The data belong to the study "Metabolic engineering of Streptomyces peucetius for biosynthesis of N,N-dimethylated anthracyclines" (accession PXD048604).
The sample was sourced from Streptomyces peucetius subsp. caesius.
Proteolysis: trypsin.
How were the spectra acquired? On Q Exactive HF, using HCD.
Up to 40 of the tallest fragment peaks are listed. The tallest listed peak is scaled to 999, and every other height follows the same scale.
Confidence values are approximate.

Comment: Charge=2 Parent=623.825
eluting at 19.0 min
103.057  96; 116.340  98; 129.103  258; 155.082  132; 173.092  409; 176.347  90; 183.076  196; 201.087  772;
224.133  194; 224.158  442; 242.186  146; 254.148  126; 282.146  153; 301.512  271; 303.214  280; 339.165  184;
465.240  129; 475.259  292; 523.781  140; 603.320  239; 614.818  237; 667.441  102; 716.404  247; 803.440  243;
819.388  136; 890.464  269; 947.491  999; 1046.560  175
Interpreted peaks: 947.491 -> y9, 201.087 -> b2, 173.092 -> a2, 475.259 -> y4, 303.214 -> y2, 890.464 -> y8, 129.103 -> y1-H2O, 716.404 -> y6, 803.440 -> y7, 603.320 -> y5, 614.818 -> prec-H2O++, 183.076 -> b2-H2O, 339.165 -> b4-H2O, 1046.560 -> y10, 282.146 -> b3-H2O, 523.781 -> y10++, 465.240 -> y9-H2O++
Assignment: EAVGSSLQGDRK
How sure: 0.99
Mods: none; Chemical formula: C50H87N17O20; Calculated monoisotopic mass: 1245.6313 Da; Intensity explained: 74%; Cleavages seen: 8 of 11; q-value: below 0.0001; Order not fixed by the main ion series: E1-A2, G9-D10, R11-K12